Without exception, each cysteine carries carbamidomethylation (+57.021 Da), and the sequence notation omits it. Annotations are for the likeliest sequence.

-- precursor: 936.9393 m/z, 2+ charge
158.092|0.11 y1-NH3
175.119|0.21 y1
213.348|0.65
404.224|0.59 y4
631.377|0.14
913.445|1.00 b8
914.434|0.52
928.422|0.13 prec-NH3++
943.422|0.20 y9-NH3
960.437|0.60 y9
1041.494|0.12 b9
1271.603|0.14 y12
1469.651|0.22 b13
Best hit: TETNRPVDQPSEDSAAR
Estimated confidence: fairly high, 90%
Competing matches: nothing close
Mods: none
Chemical formula: C74H121N25O32
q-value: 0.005

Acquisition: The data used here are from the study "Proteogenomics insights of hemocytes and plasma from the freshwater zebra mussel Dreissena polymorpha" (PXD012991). The origin of the sample is Dreissena polymorpha. The digestion used trypsin. Acquisition was done on Q Exactive.